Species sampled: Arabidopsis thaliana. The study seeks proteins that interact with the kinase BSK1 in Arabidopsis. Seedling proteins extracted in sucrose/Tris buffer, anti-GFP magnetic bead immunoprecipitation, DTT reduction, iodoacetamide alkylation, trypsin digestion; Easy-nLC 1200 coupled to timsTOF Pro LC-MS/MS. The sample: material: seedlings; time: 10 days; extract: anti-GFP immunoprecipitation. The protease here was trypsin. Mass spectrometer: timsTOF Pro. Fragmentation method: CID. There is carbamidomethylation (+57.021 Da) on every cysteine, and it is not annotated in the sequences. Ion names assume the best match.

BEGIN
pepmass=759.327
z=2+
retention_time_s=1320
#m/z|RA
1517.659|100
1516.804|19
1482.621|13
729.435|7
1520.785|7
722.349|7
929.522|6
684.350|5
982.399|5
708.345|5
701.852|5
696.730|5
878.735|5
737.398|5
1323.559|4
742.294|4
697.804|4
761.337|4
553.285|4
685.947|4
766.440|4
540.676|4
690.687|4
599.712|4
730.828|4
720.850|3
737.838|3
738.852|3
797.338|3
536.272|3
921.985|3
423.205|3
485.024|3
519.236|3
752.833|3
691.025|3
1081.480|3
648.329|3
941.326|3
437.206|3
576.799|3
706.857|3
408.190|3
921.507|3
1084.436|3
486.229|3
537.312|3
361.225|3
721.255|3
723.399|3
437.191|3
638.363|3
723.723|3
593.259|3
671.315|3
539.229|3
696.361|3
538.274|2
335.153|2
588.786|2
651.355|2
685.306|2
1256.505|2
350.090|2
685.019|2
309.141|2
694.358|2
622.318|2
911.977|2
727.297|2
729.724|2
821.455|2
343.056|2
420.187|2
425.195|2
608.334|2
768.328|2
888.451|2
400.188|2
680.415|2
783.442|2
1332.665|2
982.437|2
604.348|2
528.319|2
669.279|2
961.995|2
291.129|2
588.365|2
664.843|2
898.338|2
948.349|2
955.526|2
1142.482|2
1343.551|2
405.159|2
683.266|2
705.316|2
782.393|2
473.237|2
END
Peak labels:
  291.129 b3-H2O
  361.225 y3
  437.191 b5
  519.236 b6-NH3
  536.272 b6
  705.316 b7-NH3
  722.349 b7
  730.828 y12^2
  982.399 y7
  1081.480 y8
  1256.505 b11
  1323.559 y11
  1343.551 b12
  1517.659 precursor
Matches:
1. GHNGAVWCCDVSR - probable
Elemental formula: C61H92N22O20S2
Calculated mass: 1516.6300 Da
Intensity explained: 34%
Backbone bonds with an ion: 8 of 12
Residues whose order the peaks leave open: N3-A5, C8-D10